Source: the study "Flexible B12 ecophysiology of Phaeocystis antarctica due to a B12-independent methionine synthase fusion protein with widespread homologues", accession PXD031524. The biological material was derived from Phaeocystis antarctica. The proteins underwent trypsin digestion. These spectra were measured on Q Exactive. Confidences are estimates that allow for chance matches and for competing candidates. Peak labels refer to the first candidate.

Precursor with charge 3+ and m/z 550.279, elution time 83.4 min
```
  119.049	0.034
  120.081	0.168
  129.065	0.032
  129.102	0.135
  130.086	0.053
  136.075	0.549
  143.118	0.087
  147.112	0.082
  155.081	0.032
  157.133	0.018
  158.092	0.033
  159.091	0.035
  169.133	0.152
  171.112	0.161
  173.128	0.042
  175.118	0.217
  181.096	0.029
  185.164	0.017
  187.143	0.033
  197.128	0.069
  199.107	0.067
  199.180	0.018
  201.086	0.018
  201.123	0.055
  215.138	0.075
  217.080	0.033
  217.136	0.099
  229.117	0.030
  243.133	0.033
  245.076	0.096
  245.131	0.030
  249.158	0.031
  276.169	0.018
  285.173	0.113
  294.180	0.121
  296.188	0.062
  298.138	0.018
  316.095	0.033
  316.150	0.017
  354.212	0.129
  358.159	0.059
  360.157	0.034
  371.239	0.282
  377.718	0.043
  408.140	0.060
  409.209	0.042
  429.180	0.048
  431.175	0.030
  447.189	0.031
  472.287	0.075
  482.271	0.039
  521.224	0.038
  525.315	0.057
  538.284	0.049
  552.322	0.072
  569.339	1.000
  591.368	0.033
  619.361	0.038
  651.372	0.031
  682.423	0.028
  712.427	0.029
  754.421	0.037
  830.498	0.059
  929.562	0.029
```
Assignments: y1 +R 175.118, y3 +PV 371.239, y4 +T 472.287, y5 +P 569.339, y5^2+ 285.173, y6 +I 682.423, b2 +LM 245.131, b3 +D 360.157, b4 +S 447.189, y1-NH3 158.092, y3-NH3 354.212, y5-H2O^2+ 276.169, b4-H2O 429.180, a2 217.136, internal-PV-CO 169.133, internal-PT-CO 171.112, internal-SI-CO 173.128, internal-PT-H2O 181.096, internal-PV 197.128, internal-PT 199.107, internal-SI 201.123, internal-DE-CO 217.080, internal-ID 229.117, internal-DE 245.076, internal-DSI-H2O 298.138, internal-DSI 316.150, internal-IDE 358.159, internal-DEY 408.140, internal-DSID 431.175, internal-IDEY 521.224, imm. Y 136.075
Interpretation: LMDSIDEYIPTPVR 99%
Mods: none | Share of listed intensity explained: 68% | Backbone bonds with an ion: 8 of 13 | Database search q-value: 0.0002 | Taxon: Phaeocystis antarctica | Observed mass: 1647.815 Da | Order not fixed by the main ion series: L1-M2, I5-Y8, P12-V13